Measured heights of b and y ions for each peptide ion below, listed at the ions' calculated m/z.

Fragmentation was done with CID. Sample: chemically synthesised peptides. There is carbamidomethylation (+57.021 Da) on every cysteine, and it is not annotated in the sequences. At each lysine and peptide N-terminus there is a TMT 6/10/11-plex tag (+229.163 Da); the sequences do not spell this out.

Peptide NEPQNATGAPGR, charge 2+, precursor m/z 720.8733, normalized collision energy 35
329.193 → 8 y3
344.213 → 19 b1
400.230 → 2 y4
436.223 → 1 y9 2+
457.252 → 7 y5
473.256 → 54 b2
558.299 → 8 y6
570.308 → 5 b3
629.337 → 6 y7
698.367 → 18 b4
743.379 → 4 y8
812.410 → 8 b5
871.438 → 2 y9
883.447 → 13 b6
968.491 → 100 y10
984.495 → 8 b7
1041.516 → 5 b8
1097.533 → 9 y11
1112.553 → 32 b9
1209.606 → 2 b10
1266.628 → 10 b11

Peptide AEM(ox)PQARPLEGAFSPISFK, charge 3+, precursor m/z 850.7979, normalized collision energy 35
610.376 → 50 y3
684.861 → 50 b10 2+
820.513 → 100 y5
939.028 → 50 y15 2+
987.554 → 100 y16 2+
1029.535 → 50 b7
1061.072 → 50 y17 2+
1182.672 → 50 y9

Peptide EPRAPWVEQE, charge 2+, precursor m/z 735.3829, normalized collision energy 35
276.119 → 2 y2
359.213 → 43 b1
405.162 → 1 y3
456.266 → 2 b2
483.772 → 6 b6 2+
504.230 → 2 y4
533.306 → 22 b7 2+
556.280 → 2 y9 2+
597.827 → 100 b8 2+
612.367 → 14 b3
661.856 → 98 b9 2+
683.404 → 13 b4
690.309 → 6 y5
780.457 → 1 b5
787.362 → 9 y6
858.399 → 6 y7
966.536 → 10 b6
1014.500 → 1 y8
1065.604 → 16 b7
1111.553 → 72 y9
1194.647 → 14 b8

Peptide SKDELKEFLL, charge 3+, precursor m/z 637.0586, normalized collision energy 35
337.734 → 3 b2 2+
395.247 → 100 b3 2+
459.768 → 25 b4 2+
516.310 → 6 b5 2+
521.297 → 2 y4
694.939 → 8 b6 2+
759.461 → 10 b7 2+
789.487 → 5 b3
796.987 → 10 y9 2+
832.995 → 13 b8 2+
878.555 → 57 y5
889.537 → 5 b9 2+
991.639 → 10 y6
1120.682 → 22 y7

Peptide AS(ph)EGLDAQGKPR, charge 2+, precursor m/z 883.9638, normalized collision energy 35
272.172 → 20 y2
301.207 → 18 b1
443.277 → 11 y6 2+
468.206 → 13 b2
500.790 → 14 y7 2+
557.333 → 10 y8 2+
585.843 → 36 y9 2+
597.248 → 25 b3
629.430 → 25 y3
650.365 → 6 y10 2+
654.270 → 9 b4
686.451 → 60 y4
733.864 → 9 y11 2+
748.382 → 19 b10 2+
767.354 → 39 b5
796.908 → 20 b11 2+
814.510 → 78 y5
885.547 → 65 y6
953.418 → 19 b7
1000.574 → 47 y7
1081.476 → 20 b8
1113.658 → 12 y8
1138.498 → 7 b9
1170.679 → 100 y9
1299.722 → 67 y10
1466.720 → 2 y11
1495.756 → 40 b10
1592.809 → 8 b11

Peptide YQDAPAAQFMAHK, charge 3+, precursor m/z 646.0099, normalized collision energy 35
257.171 → 18 y2 2+
292.690 → 9 y3 2+
358.210 → 10 y4 2+
376.276 → 59 y1
393.234 → 6 b1
431.744 → 15 y5 2+
495.773 → 6 y6 2+
513.335 → 86 y2
521.292 → 4 b2
531.292 → 14 y7 2+
566.810 → 9 y8 2+
584.372 → 62 y3
615.337 → 16 y9 2+
636.319 → 100 b3
650.855 → 2 y10 2+
707.356 → 64 b4
708.369 → 21 y11 2+
715.412 → 47 y4
772.398 → 8 y12 2+
780.877 → 39 b12 2+
804.409 → 4 b5
862.481 → 28 y5
875.446 → 27 b6
946.483 → 23 b7
990.539 → 6 y6
1061.576 → 3 y7
1074.542 → 31 b8
1132.614 → 4 y8
1221.610 → 12 b9
1229.666 → 3 y9
1352.651 → 7 b10
1423.688 → 14 b11

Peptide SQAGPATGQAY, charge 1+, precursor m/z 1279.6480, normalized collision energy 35
445.261 → 15 b2
516.298 → 24 b3
539.246 → 2 y5
573.319 → 27 b4
670.372 → 6 b5
707.336 → 11 y7
741.409 → 33 b6
764.357 → 11 y8
835.394 → 5 y9
842.457 → 44 b7
899.478 → 21 b8
963.453 → 5 y10
1027.537 → 100 b9
1098.574 → 98 b10

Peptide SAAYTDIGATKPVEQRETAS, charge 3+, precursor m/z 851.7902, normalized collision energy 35
317.202 → 6 b1
388.239 → 9 b2
410.693 → 1 y7 2+
459.276 → 15 b3
460.228 → 3 y8 2+
563.278 → 4 y5
622.340 → 11 b4
687.383 → 10 y10 2+
691.337 → 46 y6
723.387 → 8 b5
737.907 → 18 y11 2+
769.435 → 52 b11 2+
773.425 → 16 y12 2+
801.936 → 33 y13 2+
817.961 → 18 b12 2+
820.380 → 25 y7
838.414 → 100 b6
858.478 → 87 y14 2+
867.496 → 12 b13 2+
915.992 → 6 y15 2+
919.448 → 4 y8
932.017 → 79 b14 2+
951.498 → 11 b7
966.515 → 10 y16 2+
996.046 → 9 b15 2+
1008.520 → 10 b8
1016.501 → 60 y9
1048.047 → 13 y17 2+
1074.097 → 2 b16 2+
1079.557 → 9 b9
1083.566 → 18 y18 2+
1119.084 → 19 y19 2+
1138.618 → 1 b17 2+
1180.605 → 6 b10
1373.759 → 4 y10
1474.806 → 2 y11
1545.843 → 2 y12
1602.865 → 2 y13
1715.949 → 2 y14

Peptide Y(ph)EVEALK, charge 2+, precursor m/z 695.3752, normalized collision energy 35
345.223 → 7 y4 2+
376.276 → 85 y1
473.200 → 21 b1
489.360 → 51 y2
560.397 → 100 y3
602.242 → 60 b2
689.440 → 16 y4
701.311 → 18 b3
788.508 → 51 y5
830.353 → 93 b4
901.391 → 62 b5
917.551 → 29 y6
1014.475 → 63 b6